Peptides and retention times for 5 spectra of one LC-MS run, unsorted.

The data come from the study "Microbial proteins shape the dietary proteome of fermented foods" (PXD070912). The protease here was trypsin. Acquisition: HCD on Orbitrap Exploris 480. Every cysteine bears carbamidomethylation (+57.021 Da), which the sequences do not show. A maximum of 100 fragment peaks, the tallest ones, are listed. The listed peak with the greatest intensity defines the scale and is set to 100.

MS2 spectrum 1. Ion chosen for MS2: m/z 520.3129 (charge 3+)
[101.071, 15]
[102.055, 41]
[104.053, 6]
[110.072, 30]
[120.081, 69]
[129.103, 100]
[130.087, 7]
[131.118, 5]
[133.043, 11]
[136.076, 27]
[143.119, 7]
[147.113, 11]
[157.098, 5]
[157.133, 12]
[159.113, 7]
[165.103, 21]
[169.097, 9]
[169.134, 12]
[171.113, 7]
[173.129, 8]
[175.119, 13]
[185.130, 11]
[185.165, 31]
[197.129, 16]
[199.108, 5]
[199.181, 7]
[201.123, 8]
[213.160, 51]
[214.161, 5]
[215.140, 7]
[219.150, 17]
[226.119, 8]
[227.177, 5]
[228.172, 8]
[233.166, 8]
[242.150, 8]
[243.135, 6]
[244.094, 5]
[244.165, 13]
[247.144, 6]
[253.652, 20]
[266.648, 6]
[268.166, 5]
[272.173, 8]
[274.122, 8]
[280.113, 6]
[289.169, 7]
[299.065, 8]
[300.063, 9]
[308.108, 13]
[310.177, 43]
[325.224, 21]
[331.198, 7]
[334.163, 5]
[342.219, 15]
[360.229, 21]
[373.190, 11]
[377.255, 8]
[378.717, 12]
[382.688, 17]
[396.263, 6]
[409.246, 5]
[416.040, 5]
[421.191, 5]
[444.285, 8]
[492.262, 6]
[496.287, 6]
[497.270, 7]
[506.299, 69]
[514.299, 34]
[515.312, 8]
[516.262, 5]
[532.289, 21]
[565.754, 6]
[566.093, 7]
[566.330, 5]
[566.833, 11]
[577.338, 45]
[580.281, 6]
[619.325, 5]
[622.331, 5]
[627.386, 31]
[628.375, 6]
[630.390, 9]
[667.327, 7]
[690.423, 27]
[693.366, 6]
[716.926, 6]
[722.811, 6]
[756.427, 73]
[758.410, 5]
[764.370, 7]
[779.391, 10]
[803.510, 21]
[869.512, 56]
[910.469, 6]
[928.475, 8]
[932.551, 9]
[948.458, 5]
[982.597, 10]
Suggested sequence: KLGSQIEILAPVKY
Est. probability: 0.99
Peak identities:
101.07	immonium Q
102.06	immonium E
136.08	immonium Y
253.65	y4++
268.17	int APV
289.17	y5++
310.18	y2
325.22	int PVK
378.72	b7++
396.26	int APVK
409.25	y3
496.29	b5-H2O
497.27	b5-NH3
506.30	y4
514.30	b5
577.34	y5
627.39	b6
690.42	y6
756.43	b7
803.51	y7
869.51	b8
932.55	y8
982.60	b9
Retention time: 72.1 min

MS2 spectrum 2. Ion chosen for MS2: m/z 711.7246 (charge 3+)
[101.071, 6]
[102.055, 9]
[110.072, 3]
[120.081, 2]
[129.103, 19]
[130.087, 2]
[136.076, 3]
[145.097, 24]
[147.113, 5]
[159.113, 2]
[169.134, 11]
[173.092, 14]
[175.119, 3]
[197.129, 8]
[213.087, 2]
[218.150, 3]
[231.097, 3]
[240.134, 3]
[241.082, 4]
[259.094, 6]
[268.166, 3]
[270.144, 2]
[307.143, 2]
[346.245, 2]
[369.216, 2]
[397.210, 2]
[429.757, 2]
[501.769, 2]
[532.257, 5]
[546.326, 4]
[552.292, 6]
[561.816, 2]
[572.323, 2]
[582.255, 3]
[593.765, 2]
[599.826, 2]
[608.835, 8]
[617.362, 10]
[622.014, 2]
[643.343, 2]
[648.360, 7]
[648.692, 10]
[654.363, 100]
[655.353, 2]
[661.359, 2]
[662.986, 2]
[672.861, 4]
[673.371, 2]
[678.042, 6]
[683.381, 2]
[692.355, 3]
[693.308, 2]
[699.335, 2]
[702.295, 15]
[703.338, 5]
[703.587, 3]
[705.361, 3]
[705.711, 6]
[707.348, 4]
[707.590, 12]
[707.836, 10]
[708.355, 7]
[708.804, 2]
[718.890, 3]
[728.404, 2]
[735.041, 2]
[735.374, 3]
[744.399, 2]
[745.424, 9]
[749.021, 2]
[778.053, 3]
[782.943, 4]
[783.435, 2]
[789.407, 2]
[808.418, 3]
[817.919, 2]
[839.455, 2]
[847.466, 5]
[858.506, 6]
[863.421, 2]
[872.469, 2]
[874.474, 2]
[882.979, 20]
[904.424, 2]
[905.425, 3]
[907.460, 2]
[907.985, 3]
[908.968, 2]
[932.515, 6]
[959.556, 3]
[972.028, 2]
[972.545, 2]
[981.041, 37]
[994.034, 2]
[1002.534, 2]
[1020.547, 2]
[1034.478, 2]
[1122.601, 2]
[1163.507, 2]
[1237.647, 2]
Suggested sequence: TAPVAEKAKDYTLQAAEKAK
Est. probability: 0.99
Peak identities:
101.07	immonium Q
102.06	immonium E
129.10	y1-H2O
130.09	y1-NH3
136.08	immonium Y
145.10	a2
147.11	y1
173.09	b2
218.15	y2
268.17	int APV
270.14	b3
346.25	y3
369.22	b4
397.21	int PVAE
429.76	y8++
546.33	y5
561.82	y10++
617.36	y6
622.01	y17+++
654.36	y18+++
678.04	y19+++
683.38	y12++
705.71	p-H2O+++
718.89	y13++
728.40	y7-NH3
745.42	y7
782.94	y14++
847.47	y15++
858.51	y8
874.47	y16-NH3++
882.98	y16++
932.52	y17++
959.56	y9
972.03	y18-H2O++
981.04	y18++
994.03	b19++
1237.65	y11
Retention time: 47.4 min

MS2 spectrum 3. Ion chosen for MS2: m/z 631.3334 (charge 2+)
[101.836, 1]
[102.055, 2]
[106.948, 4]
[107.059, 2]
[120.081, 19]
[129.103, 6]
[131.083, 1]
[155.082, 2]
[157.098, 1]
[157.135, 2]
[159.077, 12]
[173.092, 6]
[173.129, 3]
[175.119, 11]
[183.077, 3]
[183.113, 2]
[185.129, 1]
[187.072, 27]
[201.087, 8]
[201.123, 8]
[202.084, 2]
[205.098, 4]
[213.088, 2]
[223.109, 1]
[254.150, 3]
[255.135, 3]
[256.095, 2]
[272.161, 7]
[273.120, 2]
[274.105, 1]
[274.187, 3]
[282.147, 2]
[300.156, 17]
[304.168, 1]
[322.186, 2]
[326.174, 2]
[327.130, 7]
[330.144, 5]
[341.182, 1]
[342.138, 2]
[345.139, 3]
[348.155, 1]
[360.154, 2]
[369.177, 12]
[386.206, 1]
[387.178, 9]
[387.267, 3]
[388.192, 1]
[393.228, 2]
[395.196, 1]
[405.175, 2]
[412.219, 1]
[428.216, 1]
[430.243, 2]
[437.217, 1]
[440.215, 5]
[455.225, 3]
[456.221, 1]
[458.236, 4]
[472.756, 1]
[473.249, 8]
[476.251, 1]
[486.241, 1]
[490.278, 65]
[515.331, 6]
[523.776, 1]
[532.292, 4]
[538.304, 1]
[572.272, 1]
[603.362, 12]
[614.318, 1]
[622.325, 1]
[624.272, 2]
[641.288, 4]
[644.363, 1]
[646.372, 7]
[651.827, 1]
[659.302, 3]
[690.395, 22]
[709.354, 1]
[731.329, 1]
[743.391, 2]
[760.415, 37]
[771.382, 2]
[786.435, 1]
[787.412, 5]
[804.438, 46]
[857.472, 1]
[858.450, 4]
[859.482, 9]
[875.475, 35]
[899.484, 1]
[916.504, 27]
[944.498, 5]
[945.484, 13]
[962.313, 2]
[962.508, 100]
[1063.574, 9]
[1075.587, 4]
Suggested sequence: DAISANSIPAFR
Est. probability: 0.99
Peak identities:
120.08	immonium F
157.14	int AI-CO
159.08	a2
173.13	int IS-CO
175.12	y1
183.11	int IS-H2O
185.13	int AI
187.07	b2
201.12	int IS
202.08	int NS
272.16	a3
273.12	int SAN
282.15	b3-H2O
300.16	b3
322.19	y2
360.15	int SANS
369.18	b4-H2O
386.21	int ISAN
393.23	y3
412.22	int NSIP
440.22	b5-H2O
472.76	y9-H2O++
473.25	y4-NH3
490.28	y4
538.30	y10++
572.27	b6
603.36	y5
622.33	p-H2O++
641.29	b7-H2O
659.30	b7
690.40	y6
787.41	y7-NH3
804.44	y7
857.47	y8-H2O
858.45	y8-NH3
875.48	y8
944.50	y9-H2O
945.48	y9-NH3
962.51	y9
1075.59	y10
Probably mixed in: EAFGVNMQIVR (2+, m/z 632.33): b2 201.09, y2 274.19, b3 348.16, b4 405.18, y4 515.33, y5 646.37, y6 760.42, y7 859.48, y8 916.50, y9 1063.57
Retention time: 74.5 min

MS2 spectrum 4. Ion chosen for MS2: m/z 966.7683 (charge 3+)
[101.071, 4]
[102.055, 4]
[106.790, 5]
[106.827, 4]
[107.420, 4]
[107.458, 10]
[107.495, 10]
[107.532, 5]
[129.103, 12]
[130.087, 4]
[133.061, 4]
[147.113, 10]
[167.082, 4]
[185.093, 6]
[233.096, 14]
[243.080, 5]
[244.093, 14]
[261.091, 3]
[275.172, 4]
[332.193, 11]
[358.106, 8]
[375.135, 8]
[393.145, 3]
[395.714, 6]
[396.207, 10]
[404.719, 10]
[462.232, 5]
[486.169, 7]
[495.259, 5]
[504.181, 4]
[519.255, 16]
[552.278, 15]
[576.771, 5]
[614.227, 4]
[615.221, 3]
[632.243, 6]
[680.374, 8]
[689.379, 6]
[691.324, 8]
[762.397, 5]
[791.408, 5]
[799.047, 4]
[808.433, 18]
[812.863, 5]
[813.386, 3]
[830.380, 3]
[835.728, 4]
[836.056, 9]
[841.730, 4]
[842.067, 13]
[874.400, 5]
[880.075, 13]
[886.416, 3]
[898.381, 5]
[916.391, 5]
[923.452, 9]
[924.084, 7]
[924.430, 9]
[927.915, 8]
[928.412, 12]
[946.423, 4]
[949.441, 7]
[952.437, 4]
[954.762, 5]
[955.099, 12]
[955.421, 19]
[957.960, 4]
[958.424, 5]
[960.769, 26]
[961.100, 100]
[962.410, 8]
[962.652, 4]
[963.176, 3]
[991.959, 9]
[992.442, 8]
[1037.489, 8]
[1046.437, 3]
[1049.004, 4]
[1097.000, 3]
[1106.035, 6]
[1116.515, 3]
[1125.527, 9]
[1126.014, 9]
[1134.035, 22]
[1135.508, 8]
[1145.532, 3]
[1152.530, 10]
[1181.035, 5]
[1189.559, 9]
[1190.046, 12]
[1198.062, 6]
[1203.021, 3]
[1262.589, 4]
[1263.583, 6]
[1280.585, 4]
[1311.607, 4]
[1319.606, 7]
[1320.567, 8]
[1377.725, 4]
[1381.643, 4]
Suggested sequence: EMDQQGNLKTENETQDNDQKGYGGAK
Est. probability: 0.99
Peak identities:
101.07	immonium Q
102.06	a1
129.10	y1-H2O
130.09	y1-NH3
147.11	y1
233.10	a2
243.08	b2-H2O
244.09	int DQ
261.09	b2
275.17	y3
332.19	y4
358.11	b3-H2O
375.14	int MDQ
396.21	y8-NH3++
404.72	y8++
462.23	y9++
486.17	b4-H2O
495.26	y5
504.18	b4
519.26	y10++
552.28	y6
576.77	y11++
614.23	b5-H2O
632.24	b5
680.37	y7
691.32	y13++
791.41	y8-NH3
808.43	y8
812.86	y15++
841.73	y23+++
842.07	y23+++ isotope
880.08	y24+++
898.38	b8-H2O
916.39	b8
923.45	y9
927.92	y17++
928.41	y17++ isotope
960.77	p-H2O+++
961.10	p-NH3+++
991.96	y18++
1037.49	y10
1097.00	y20-NH3++
1125.53	y21-NH3++
1134.04	y21++
1135.51	y11-NH3
1145.53	b10
1152.53	y11
1189.56	y22-NH3++
1198.06	y22++
1262.59	y12-H2O
1263.58	y12-H2O isotope
1280.59	y12
1319.61	y24++
1381.64	y13
Retention time: 36.9 min

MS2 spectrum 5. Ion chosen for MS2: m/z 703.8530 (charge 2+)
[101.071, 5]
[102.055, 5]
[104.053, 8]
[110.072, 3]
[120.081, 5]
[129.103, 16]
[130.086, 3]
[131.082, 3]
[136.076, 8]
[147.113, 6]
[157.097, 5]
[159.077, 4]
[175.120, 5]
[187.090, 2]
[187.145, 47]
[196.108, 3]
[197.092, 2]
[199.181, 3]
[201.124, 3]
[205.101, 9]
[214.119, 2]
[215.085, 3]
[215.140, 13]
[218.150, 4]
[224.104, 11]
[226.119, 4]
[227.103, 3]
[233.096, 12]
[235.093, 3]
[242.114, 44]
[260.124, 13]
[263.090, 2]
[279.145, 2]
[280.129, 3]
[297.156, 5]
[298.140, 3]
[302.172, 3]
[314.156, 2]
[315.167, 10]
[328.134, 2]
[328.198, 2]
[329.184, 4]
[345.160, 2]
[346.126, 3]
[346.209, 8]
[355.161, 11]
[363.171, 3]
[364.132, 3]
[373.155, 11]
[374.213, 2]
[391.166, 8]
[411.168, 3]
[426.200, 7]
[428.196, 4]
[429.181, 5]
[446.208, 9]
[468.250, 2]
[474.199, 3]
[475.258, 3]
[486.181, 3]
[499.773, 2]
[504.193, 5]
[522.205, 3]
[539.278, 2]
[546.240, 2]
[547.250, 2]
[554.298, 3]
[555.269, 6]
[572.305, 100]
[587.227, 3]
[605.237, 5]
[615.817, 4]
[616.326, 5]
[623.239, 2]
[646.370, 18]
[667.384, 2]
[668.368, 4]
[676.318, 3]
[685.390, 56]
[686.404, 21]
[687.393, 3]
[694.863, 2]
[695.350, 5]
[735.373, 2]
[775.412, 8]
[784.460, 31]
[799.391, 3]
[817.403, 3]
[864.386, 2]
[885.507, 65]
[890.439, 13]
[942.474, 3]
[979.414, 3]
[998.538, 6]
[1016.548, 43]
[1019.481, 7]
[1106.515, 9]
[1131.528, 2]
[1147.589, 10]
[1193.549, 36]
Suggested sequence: GTTMMTVLPEQAK
Est. probability: 0.99
Peak identities:
101.07	immonium Q
102.06	immonium E
104.05	immonium M
129.10	y1-H2O
130.09	y1-NH3
131.08	a2
147.11	y1
159.08	b2
201.12	y2-NH3
205.10	int TM-CO
215.09	int TM-H2O
218.15	y2
227.10	int PE
233.10	int TM
235.09	int MM-CO
242.11	b3-H2O
260.12	b3
263.09	int MM
328.20	y3-H2O
329.18	y3-NH3
346.21	y3
355.16	int PEQ
363.17	a4
373.16	b4-H2O
391.17	b4
426.20	int PEQA
468.25	int LPEQ
499.77	y9-H2O++
504.19	b5-H2O
522.21	b5
554.30	y5-H2O
572.31	y5
615.82	y11-H2O++
667.38	y6-H2O
668.37	y6-NH3
685.39	y6
695.35	p-NH3++
784.46	y7
817.40	b8-H2O
885.51	y8
998.54	y9-H2O
1016.55	y9
1147.59	y10
Probably mixed in: TISSEDEPFNLR (2+, m/z 704.34): y1 175.12, b2 215.14, b3 302.17, y5 646.37, y6 775.41, y7 890.44, y8 1019.48, y9 1106.52, y10 1193.55
Retention time: 63.9 min